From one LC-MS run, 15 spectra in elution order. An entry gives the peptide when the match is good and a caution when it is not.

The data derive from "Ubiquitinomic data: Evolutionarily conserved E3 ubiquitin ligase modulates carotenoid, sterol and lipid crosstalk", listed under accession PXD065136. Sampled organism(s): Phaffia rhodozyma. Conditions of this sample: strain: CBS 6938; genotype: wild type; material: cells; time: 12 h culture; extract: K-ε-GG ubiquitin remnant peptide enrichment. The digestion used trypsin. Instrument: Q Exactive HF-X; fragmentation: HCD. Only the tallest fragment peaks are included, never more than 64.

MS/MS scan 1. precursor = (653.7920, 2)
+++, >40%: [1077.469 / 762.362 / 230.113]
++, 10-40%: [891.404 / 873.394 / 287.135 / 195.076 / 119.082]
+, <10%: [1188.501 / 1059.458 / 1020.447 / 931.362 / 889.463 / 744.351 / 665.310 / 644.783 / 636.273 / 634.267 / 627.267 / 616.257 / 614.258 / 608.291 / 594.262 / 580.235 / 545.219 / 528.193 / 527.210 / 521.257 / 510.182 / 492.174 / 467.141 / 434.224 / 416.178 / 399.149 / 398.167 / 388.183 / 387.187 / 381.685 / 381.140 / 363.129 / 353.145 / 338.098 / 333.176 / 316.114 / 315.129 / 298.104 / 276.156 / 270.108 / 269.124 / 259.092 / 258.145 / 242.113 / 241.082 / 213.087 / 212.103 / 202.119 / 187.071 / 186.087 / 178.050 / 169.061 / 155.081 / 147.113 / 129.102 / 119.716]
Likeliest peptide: TQGEEPGSSTGEK
ID confidence: almost certain, 99%
Chemical formula: C51H83N15O25
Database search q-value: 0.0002
Source protein: STM1-like N-terminal domain-containing protein (A0A0F7SWX1)
Neutral mass: 1305.569 Da
Peaks accounted for:
- y1-H2O+, 129.102
- y1+, 147.113
- int. PG, 155.081
- int. GE-H2O, 169.061
- int. QG, 186.087
- int. GE, 187.071
- a2+, 202.119
- b2-H2O+, 212.103
- b2-NH3+, 213.087
- b2+, 230.113
- int. EE-H2O, 241.082
- int. PGS, 242.113
- y2-H2O+, 258.145
- int. EE, 259.092
- b3-H2O+, 269.124
- b3-NH3+, 270.108
- y2+, 276.156
- b3+, 287.135
- int. GEE-H2O, 298.104
- int. QGE, 315.129
- int. GEE, 316.114
- y3+, 333.176
- y8++, 381.685
- a4+, 388.183
- b4-H2O+, 398.167
- b4-NH3+, 399.149
- b4+, 416.178
- y4+, 434.224
- y5+, 521.257
- b5-H2O+, 527.210
- b5-NH3+, 528.193
- b5+, 545.219
- y12-H2O++, 594.262
- y6+, 608.291
- precursor-H2O++, 644.783
- y7+, 665.310
- y8-H2O+, 744.351
- y8+, 762.362
- y9-H2O+, 873.394
- y9+, 891.404
- y10+, 1020.447
- y11-H2O+, 1059.458
- y11+, 1077.469
- y12-NH3+, 1188.501

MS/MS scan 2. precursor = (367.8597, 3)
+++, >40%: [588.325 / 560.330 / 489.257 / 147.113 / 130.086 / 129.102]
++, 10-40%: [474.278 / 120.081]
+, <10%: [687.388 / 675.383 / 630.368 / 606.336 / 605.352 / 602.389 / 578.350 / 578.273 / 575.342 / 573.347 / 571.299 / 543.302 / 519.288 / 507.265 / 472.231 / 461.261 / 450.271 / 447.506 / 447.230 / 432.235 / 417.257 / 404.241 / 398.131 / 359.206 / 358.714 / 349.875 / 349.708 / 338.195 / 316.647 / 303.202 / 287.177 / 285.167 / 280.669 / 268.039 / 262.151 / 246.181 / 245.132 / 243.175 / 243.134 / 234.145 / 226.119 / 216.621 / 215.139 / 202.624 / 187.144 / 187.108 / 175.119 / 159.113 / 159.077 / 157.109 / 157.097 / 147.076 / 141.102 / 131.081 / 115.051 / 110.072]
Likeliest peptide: LEGDGGVGK[+114.0429]R
ID confidence: highly likely, 90%
Chemical formula: C44H76N16O17
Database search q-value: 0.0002
Source protein: Transport protein particle (TRAPP) complex subunit (A0A0F7SL71)
Neutral mass: 1100.557 Da
Peaks accounted for:
- y1-H2O+, 157.109
- y1+, 175.119
- a2+, 215.139
- b2+, 243.134
- y4++, 287.177
- y2+, 417.257
- y3+, 474.278
- y4+, 573.347
- y5+, 630.368
- y6+, 687.388

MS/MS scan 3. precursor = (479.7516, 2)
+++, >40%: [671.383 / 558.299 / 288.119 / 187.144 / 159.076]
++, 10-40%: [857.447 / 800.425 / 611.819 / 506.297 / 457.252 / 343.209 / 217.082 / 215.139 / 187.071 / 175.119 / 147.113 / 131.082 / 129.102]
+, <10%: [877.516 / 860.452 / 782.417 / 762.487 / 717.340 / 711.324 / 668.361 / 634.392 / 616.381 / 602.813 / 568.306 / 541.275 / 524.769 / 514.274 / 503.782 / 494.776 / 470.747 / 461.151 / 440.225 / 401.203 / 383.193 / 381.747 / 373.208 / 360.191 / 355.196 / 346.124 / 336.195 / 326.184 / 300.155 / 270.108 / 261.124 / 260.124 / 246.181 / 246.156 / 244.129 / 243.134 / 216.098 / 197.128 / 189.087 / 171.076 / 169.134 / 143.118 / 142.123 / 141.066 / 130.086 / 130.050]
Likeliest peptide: TGEITNPAR
ID confidence: almost certain, 99%
Chemical formula: C39H67N13O15
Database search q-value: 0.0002
Source protein: Phosphoglycerate kinase (A0A0F7SEK8)
Neutral mass: 957.489 Da
Peaks accounted for:
- a2+, 131.082
- b2-H2O+, 141.066
- b2+, 159.076
- y1+, 175.119
- int. GE, 187.071
- int. TN, 216.098
- int. EI, 243.134
- y2+, 246.156
- a3+, 260.124
- b3-H2O+, 270.108
- b3+, 288.119
- int. GEI, 300.155
- y3-NH3+, 326.184
- y6++, 336.195
- y3+, 343.209
- a4+, 373.208
- b4-H2O+, 383.193
- b4+, 401.203
- y4-NH3+, 440.225
- y4+, 457.252
- precursor-H2O++, 470.747
- y5-NH3+, 541.275
- y5+, 558.299
- y6+, 671.383
- y7-H2O+, 782.417
- y7+, 800.425
- y8+, 857.447
Probably co-isolated: TLSEEDKKPYVK, 3+, precursor 479.59. Ions: y1+ 147.113, b2+ 215.139, y2+ 246.181, y4+ 506.297, y5+ 634.392, y6+ 762.487, y7+ 877.516

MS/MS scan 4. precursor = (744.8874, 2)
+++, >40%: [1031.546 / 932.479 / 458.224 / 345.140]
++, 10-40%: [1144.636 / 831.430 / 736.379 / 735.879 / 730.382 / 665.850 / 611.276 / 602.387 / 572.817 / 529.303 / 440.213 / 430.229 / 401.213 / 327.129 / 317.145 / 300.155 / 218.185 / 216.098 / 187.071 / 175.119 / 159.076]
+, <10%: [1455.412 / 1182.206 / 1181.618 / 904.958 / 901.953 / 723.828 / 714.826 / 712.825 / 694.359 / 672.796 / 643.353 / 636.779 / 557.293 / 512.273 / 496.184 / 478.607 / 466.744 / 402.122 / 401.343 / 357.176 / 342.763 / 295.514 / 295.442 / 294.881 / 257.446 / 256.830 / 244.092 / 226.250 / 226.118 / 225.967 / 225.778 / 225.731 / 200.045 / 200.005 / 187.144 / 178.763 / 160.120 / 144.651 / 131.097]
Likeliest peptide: TGGEIVTTSNKPER
ID confidence: almost certain, 99%
Chemical formula: C61H105N19O24
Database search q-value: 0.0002
Source protein: Aldo/keto reductase family proteins (A0A0F7SJ59)
Neutral mass: 1487.760 Da
Peaks accounted for:
- b2+, 159.076
- y1+, 175.119
- int. GE, 187.071
- b3+, 216.098
- int. GGE, 244.092
- int. GEI, 300.155
- a4+, 317.145
- b4-H2O+, 327.129
- b4+, 345.140
- int. GGEI, 357.176
- y3+, 401.213
- a5+, 430.229
- b5-H2O+, 440.213
- b5+, 458.224
- y8++, 466.744
- y4+, 529.303
- b6+, 557.293
- y10++, 572.817
- y5+, 643.353
- y12++, 665.850
- y13++, 694.359
- y6+, 730.382
- precursor-H2O++, 735.879
- precursor-NH3++, 736.379
- y7+, 831.430
- y8+, 932.479
- y9+, 1031.546
- y10+, 1144.636

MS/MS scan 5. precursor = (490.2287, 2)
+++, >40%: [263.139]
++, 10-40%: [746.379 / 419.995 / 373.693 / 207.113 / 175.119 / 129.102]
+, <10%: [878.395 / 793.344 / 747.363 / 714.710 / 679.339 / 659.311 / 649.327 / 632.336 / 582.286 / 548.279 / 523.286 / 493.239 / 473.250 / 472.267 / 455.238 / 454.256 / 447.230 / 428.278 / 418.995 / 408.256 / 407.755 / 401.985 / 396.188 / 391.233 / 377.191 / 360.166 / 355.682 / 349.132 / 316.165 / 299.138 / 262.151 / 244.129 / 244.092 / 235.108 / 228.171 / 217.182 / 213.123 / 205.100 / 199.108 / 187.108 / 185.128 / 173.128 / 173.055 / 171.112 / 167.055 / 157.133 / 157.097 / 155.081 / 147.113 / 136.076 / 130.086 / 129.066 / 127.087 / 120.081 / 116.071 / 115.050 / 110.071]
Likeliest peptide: TMDQIESR
ID confidence: highly likely, 90%
Chemical formula: C38H66N12O16S
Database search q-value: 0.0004
Source protein: Uncharacterized conserved protein (A0A0F7SF82)
Neutral mass: 978.443 Da
Peaks accounted for:
- y1+, 175.119
- a2+, 205.100
- y4-NH3++, 244.129
- y2+, 262.151
- y5+, 632.336
- y6+, 747.363
- y7+, 878.395

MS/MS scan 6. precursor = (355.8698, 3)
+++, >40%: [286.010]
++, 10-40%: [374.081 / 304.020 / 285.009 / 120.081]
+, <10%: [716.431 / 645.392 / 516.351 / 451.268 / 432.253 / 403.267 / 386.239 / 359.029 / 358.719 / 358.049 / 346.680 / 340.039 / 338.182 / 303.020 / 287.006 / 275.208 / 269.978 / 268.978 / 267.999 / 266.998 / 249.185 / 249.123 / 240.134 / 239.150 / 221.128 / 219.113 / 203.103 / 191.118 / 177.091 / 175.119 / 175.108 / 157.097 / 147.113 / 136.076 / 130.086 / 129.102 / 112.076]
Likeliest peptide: TTFAEIQKK
ID confidence: highly likely, 90%
Chemical formula: C48H80N12O15
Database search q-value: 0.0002
Source protein: Metallopeptidase (A0A0F7SSB4)
Neutral mass: 1064.588 Da
Peaks accounted for:
- imm. F, 120.081
- y1-H2O+, 129.102
- y1-NH3+, 130.086
- y1+, 147.113
- a2+, 175.108
- b2+, 203.103
- y2+, 275.208
- y6++, 358.719
- y3-NH3+, 386.239
- y3+, 403.267
- y7++, 432.253
- y4+, 516.351
- y5+, 645.392
- y6+, 716.431

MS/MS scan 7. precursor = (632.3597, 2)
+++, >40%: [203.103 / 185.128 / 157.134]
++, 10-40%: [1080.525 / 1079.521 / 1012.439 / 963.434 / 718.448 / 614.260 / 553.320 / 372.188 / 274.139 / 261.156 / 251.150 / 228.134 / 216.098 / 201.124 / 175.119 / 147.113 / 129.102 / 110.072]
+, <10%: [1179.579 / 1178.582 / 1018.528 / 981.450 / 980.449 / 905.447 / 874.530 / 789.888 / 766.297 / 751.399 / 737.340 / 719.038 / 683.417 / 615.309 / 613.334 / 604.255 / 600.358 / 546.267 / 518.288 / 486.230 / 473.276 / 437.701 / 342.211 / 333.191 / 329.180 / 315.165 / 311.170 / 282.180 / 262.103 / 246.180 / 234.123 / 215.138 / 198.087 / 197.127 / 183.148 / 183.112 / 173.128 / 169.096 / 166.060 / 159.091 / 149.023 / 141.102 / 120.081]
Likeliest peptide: K[+114.0429]M[+15.9949]GVPYVIVK
ID confidence: highly likely, 90%
Chemical formula: C58H98N14O15S
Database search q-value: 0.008
Source protein: 60S ribosomal protein L8 (A0A0F7SPL4)
Neutral mass: 1262.705 Da
Peaks accounted for:
- y1-H2O+, 129.102
- y1+, 147.113
- y2+, 246.180
- b4+, 546.267
- precursor-CH4SO++, 600.358
- y6+, 718.448
- y8+, 874.530
- b7+, 905.447
- b8+, 1018.528

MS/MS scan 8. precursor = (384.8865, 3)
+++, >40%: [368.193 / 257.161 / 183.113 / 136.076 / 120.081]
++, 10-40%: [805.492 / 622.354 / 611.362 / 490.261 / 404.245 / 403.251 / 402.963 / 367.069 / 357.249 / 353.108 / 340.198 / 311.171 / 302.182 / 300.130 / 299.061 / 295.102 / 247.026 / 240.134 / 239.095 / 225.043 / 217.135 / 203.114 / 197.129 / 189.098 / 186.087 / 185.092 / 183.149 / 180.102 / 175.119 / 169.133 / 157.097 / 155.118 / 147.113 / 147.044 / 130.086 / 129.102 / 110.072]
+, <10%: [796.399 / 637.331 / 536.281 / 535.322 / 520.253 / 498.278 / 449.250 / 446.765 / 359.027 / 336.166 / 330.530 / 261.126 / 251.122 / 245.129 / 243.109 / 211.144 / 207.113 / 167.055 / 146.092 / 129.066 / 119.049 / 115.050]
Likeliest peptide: YPSPTHIPIK
ID confidence: highly likely, 90%
Chemical formula: C55H85N13O14
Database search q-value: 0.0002
Source protein: histidinol-phosphate transaminase (A0A0F7SUF0)
Neutral mass: 1151.638 Da
Peaks accounted for:
- imm. H, 110.072
- y1-H2O+, 129.102
- y1-NH3+, 130.086
- imm. Y, 136.076
- y1+, 147.113
- b2+, 261.126
- y9+++, 330.530
- int. PTH, 336.166
- y3+, 357.249
- y7++, 403.251
- y8++, 446.765
- int. PTHI, 449.250
- int. PSPTH, 520.253
- b7+, 796.399
- y7+, 805.492

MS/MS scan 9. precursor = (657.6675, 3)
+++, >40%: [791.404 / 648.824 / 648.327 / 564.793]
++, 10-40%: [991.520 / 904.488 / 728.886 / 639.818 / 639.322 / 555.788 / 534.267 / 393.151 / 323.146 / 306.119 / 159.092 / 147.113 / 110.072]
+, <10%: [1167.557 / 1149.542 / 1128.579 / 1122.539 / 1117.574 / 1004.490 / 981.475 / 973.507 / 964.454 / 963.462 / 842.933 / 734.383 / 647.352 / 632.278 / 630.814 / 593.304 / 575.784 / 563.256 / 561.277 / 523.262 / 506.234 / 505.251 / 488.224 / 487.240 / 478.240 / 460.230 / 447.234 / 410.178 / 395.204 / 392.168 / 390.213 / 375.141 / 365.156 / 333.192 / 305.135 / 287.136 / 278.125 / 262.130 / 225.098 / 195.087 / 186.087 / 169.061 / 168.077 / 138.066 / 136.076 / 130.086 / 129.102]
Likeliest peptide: GQTPMPK[+114.0429]IGYGSNHLTR
ID confidence: more likely than not, 75%
Next best: SSSKPRSRSGSESSLGSFK - less likely, 5%
Neutral mass: 1969.981 Da
Peaks accounted for, assuming the first:
- imm. H, 110.072
- imm. Y, 136.076
- b2-H2O+, 168.077
- b2-NH3+, 169.061
- b2+, 186.087
- b3+, 287.136
- y12++, 728.886
- y14++, 842.933
- y9+, 1004.490
- y10+, 1117.574

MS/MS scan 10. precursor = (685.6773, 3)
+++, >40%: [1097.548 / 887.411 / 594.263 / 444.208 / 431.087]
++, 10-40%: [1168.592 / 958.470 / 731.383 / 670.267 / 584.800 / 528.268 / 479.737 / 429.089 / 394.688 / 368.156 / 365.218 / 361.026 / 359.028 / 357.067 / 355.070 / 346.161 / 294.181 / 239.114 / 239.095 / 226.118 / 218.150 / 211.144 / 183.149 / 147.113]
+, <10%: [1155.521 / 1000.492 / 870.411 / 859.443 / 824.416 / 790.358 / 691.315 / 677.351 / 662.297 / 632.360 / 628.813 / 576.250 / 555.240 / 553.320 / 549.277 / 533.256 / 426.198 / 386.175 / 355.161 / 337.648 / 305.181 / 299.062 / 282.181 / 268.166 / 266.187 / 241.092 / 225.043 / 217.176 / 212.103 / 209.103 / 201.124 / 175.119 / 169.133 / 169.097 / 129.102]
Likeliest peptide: THSGPNPPVAPLPQEAEDAK
ID confidence: almost certain, 99%
Chemical formula: C89H139N25O31
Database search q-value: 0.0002
Source protein: Thioredoxin h (A0A0F7SHP2)
Neutral mass: 2054.010 Da
Peaks accounted for:
- y1-H2O+, 129.102
- y1+, 147.113
- int. AP, 169.097
- int. PL-CO, 183.149
- y2-NH3+, 201.124
- int. PL, 211.144
- int. PN, 212.103
- y2+, 218.150
- int. PQ, 226.118
- b2+, 239.114
- int. PVA, 268.166
- int. APL, 282.181
- int. PPV, 294.181
- b7-NH3++, 337.648
- b7++, 346.161
- int. PQE, 355.161
- int. PPVA, 365.218
- b8-NH3++, 386.175
- b8++, 394.688
- int. PQEA, 426.198
- y8++, 444.208
- b10++, 479.737
- b11++, 528.268
- y5+, 533.256
- y10++, 549.277
- int. PQEAE, 555.240
- b6-H2O+, 576.250
- b6+, 594.263
- y6+, 662.297
- int. PQEAED, 670.267
- b7+, 691.315
- y14++, 731.383
- y7+, 790.358
- b9-NH3+, 870.411
- y8+, 887.411
- b10+, 958.470
- y9+, 1000.492
- y10+, 1097.548

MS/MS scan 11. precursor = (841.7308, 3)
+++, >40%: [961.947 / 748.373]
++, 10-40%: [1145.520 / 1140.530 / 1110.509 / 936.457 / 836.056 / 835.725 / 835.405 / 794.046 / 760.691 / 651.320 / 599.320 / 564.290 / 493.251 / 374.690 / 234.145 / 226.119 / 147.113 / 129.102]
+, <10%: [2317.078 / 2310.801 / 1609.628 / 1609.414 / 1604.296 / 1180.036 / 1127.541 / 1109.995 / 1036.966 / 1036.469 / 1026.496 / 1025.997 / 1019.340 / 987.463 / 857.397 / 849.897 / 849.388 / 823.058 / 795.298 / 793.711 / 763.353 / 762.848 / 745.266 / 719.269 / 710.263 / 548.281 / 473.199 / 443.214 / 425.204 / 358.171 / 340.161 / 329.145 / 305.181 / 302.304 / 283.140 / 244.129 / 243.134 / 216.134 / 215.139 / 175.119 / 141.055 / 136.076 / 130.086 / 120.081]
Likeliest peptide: GSVGGDKPQGASEEEQRPDFFASK
ID confidence: highly likely, 90%
Chemical formula: C107H163N31O40
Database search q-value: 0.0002
Source protein: Uncharacterized protein (A0A0F7SNA0)
Neutral mass: 2522.171 Da
Peaks accounted for:
- imm. F, 120.081
- y1-H2O+, 129.102
- y1-NH3+, 130.086
- y1+, 147.113
- a3+, 216.134
- b3-H2O+, 226.119
- y2+, 234.145
- b3+, 244.129
- b4-H2O+, 283.140
- y3+, 305.181
- int. VGGD, 329.145
- b5-H2O+, 340.161
- b5+, 358.171
- b6+, 473.199
- y9++, 548.281
- y5+, 599.320
- y21+++, 760.691
- y22+++, 793.711
- y22+++ 13C, 794.046
- precursor-H2O+++, 835.725
- precursor-NH3+++, 836.056
- y15++, 849.388
- y15++ 13C, 849.897
- b11-H2O+, 936.457
- y17++, 961.947
- y18++, 1025.997
- y18++ 13C, 1026.496
- b20++, 1036.469
- b20++ 13C, 1036.966
- b21++, 1109.995
- y21++, 1140.530
- b22++, 1145.520
- b23-H2O++, 1180.036

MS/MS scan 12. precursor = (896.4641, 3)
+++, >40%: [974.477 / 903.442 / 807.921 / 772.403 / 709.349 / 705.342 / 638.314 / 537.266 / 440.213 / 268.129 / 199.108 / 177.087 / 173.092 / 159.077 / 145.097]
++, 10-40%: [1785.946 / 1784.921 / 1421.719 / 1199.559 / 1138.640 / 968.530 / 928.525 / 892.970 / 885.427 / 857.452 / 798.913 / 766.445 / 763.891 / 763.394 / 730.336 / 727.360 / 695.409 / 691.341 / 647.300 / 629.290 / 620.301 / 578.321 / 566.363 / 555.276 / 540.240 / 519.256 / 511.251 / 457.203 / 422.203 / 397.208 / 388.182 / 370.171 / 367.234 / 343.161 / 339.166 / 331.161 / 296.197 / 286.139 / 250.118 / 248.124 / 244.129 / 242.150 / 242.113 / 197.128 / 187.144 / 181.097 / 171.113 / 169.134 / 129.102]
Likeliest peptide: TAAGSSTATTAEKPVVAAVAPTPTSATASA
ID confidence: highly likely, 90%
Chemical formula: C113H191N31O44
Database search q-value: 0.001
Source protein: Uncharacterized conserved protein (A0A0F7SGX1)
Neutral mass: 2686.370 Da
Peaks accounted for:
- a2+, 145.097
- y2-H2O+, 159.077
- int. PV-CO, 169.134
- int. VA, 171.113
- b2+, 173.092
- y2+, 177.087
- int. PT-H2O, 181.097
- int. PV, 197.128
- int. PT, 199.108
- int. VAA, 242.150
- b3+, 244.129
- y3+, 248.124
- int. PTS-H2O, 268.129
- int. PTS, 286.139
- int. PVV, 296.197
- y4-H2O+, 331.161
- int. PVVA, 367.234
- b5-H2O+, 370.171
- b5+, 388.182
- int. PTPT, 397.208
- b6-H2O+, 457.203
- int. PTPTSA, 555.276
- b8-H2O+, 629.290
- b8+, 647.300
- y8+, 705.342
- b9-H2O+, 730.336
- b17-H2O++, 763.394
- b17-NH3++, 763.891
- b17++, 772.403
- b18-H2O++, 798.913
- b18++, 807.921
- b19++, 857.452
- y10-H2O+, 885.427
- b20++, 892.970
- y10+, 903.442
- y11+, 974.477

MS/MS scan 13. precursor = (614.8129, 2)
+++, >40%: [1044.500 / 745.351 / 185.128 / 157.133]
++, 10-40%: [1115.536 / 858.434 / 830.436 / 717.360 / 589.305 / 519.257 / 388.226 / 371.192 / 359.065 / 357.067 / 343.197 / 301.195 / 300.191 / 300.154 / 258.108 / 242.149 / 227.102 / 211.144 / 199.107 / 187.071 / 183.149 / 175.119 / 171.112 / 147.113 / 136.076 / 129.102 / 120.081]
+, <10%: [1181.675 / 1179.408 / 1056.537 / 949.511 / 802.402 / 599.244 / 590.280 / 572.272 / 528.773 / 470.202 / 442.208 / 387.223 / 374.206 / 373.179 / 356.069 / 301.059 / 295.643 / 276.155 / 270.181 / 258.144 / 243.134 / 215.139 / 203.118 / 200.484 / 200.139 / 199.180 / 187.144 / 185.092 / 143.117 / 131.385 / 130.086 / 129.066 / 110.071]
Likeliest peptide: IAGELPEGWEK
ID confidence: almost certain, 99%
Chemical formula: C56H85N13O18
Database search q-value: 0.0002
Source protein: Transketolase (A0A0F7SRS6)
Neutral mass: 1227.611 Da
Peaks accounted for:
- int. AG, 129.066
- y1-H2O+, 129.102
- y1-NH3+, 130.086
- y1+, 147.113
- a2+, 157.133
- int. LP-CO, 183.149
- b2+, 185.128
- int. GE, 187.071
- int. PE-CO, 199.107
- int. LP, 211.144
- int. EL-CO, 215.139
- int. PE, 227.102
- b3+, 242.149
- int. EL, 243.134
- int. AGE, 258.108
- y2-H2O+, 258.144
- y2+, 276.155
- int. GEL, 300.154
- a4+, 343.197
- b4+, 371.192
- y6++, 373.179
- int. PEGW, 470.202
- y4+, 519.257
- int. PEGWE, 599.244
- y6+, 745.351
- y7+, 858.434
- y9+, 1044.500
- y10+, 1115.536

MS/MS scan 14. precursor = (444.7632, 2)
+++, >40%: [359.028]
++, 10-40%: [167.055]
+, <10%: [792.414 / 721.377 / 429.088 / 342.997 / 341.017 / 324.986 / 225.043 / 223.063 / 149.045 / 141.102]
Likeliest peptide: LWILESK
ID confidence: about even, 60%
Neutral mass: 887.512 Da
Peaks accounted for: no assignments

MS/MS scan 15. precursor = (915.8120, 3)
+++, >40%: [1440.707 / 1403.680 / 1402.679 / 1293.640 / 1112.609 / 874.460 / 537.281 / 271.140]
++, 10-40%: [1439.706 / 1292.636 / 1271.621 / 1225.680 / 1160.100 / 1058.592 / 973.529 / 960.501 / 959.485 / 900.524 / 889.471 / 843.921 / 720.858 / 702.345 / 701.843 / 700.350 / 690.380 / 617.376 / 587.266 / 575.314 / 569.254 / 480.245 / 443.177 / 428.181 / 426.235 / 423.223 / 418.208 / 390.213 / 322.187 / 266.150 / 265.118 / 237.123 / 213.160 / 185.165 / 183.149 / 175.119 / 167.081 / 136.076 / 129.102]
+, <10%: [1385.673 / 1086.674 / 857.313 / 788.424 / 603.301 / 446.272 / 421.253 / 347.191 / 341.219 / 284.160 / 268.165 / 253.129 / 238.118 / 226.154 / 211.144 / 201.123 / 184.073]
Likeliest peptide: VLAENPDHSK[+114.0429]VLQQLGWLYHQR
ID confidence: about even, 60%
Neutral mass: 2744.414 Da
Peaks accounted for:
- imm. Y, 136.076
- y1+, 175.119
- a2+, 185.165
- b2+, 213.160
- y7++, 480.245
- y4+, 603.301
- y7+, 959.485